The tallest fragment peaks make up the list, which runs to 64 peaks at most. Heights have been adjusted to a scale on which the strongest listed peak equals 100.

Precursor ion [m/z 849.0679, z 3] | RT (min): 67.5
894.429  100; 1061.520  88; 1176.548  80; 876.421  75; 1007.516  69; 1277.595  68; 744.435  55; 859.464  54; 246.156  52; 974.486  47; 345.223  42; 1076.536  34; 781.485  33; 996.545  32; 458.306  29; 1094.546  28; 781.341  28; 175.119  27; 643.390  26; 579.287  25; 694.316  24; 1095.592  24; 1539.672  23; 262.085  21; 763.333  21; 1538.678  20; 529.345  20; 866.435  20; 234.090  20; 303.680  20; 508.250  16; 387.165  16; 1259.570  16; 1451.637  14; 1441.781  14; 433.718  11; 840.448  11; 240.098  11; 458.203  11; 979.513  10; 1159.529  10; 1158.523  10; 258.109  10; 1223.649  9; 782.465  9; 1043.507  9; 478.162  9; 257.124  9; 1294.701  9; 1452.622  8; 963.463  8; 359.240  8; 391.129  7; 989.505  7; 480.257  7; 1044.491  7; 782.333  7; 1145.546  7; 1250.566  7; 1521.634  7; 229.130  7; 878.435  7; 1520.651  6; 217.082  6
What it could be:
1. AGIEHADSLISC(+71.04)TDSDDTNALVAR	90%
Formula: C103H169N31O42S
Mass error: +2.2 ppm
Matched intensity: 80%
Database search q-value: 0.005
Organism: Streptococcus mutans
Order not fixed by the main ion series: A1-H5
Peak assignments:
894.429  100 (b9); 1061.520  88 (y10); 1176.548  80 (y11); 876.421  75 (b9-H2O); 1007.516  69 (b10); 1277.595  68 (y12); 744.435  55 (y7); 859.464  54 (y8); 246.156  52 (y2); 974.486  47 (y9); 345.223  42 (y3); 1076.536  34 (b11-H2O); 781.485  33 (n/a); 996.545  32 (n/a); 458.306  29 (y4); 1094.546  28 (b11); 781.341  28 (b8); 175.119  27 (y1); 643.390  26 (y6); 579.287  25 (b6); 694.316  24 (b7); 1095.592  24 (n/a); 1539.672  23 (y14 iso1); 262.085  21 (int. SC(+71.04)); 763.333  21 (b8-H2O); 1538.678  20 (y14); 529.345  20 (y5); 866.435  20 (a9); 234.090  20 (int. SC(+71.04)-CO); 303.680  20 (n/a); 508.250  16 (b5); 387.165  16 (n/a); 1259.570  16 (n/a); 1451.637  14 (y13); 1441.781  14 (n/a); 433.718  11 (n/a); 840.448  11 (n/a); 240.098  11 (n/a); 458.203  11 (n/a); 979.513  10 (a10); 1159.529  10 (y11-NH3); 1158.523  10 (n/a); 258.109  10 (n/a); 1223.649  9 (n/a); 782.465  9 (n/a); 1043.507  9 (y10-H2O); 478.162  9 (int. SC(+71.04)TD); 257.124  9 (n/a); 1294.701  9 (n/a); 1452.622  8 (n/a); 963.463  8 (n/a); 359.240  8 (n/a); 391.129  7 (int. C(+71.04)TD); 989.505  7 (b10-H2O); 480.257  7 (a5); 1044.491  7 (y10-NH3); 782.333  7 (n/a); 1145.546  7 (n/a); 1250.566  7 (n/a); 1521.634  7 (y14-NH3); 229.130  7 (y2-NH3); 878.435  7 (n/a); 1520.651  6 (y14-H2O); 217.082  6 (int. TD)

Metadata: Material from Streptococcus mutans serotype C was analysed. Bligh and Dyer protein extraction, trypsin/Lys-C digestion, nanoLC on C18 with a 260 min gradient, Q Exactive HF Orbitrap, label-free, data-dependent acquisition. The digesting enzyme was trypsin. Which instrument? Q Exactive HF.